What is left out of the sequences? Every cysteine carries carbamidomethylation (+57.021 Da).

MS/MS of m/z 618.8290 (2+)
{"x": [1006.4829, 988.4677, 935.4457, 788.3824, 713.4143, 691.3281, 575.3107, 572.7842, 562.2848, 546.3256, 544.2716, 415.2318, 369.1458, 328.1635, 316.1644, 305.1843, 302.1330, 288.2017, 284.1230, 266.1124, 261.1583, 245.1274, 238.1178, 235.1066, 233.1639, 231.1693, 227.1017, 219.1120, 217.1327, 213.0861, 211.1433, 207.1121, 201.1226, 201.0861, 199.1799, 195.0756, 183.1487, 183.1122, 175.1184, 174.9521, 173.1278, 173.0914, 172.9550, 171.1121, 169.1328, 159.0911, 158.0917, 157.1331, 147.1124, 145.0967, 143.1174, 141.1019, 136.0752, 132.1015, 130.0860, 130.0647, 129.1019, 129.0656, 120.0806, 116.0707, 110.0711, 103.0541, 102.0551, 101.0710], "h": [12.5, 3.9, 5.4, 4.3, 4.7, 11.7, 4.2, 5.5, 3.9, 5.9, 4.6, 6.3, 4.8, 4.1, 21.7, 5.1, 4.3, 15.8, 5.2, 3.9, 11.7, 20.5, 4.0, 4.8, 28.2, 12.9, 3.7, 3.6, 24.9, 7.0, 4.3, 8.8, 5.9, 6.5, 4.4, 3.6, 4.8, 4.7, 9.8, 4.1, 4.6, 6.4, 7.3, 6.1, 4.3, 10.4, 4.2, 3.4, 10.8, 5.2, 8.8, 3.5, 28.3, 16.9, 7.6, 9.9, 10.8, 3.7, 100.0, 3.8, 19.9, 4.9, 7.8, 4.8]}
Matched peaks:
imm(E) 102.0551
imm(F) 120.0806
y1 132.1015
y2 231.1693
a2 233.1639
b2 261.1583
internal ETA-H2O 284.1230
internal ETA 302.1330
internal PFA 316.1644
internal PFAV 415.2318
b5-H2O 544.2716
y5 546.3256
b5 562.2848
b6 691.3281
b7 788.3824
b8 935.4457
b9-H2O 988.4677
b9 1006.4829
Top candidate: FIETAEPFAVI (99%)
PTMs: none | Error: -0.3 ppm | Protein: BMA-UBXN-6 (Bma-ubxn-6, A0A0H5SCP3) | Organism: Brugia malayi | Residues the ladder does not order: F1-I2, E3-A5

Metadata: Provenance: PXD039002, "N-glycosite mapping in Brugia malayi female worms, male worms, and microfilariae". organism=Brugia malayi. Conditions of this sample: material: microfilariae; time: microfilariae; treatment: PNGase F deglycosylation in 18O water; extract: total tryptic peptides (no enrichment). Proteolysis: trypsin. The mass spectrometer used was Q Exactive, with HCD as the fragmentation method.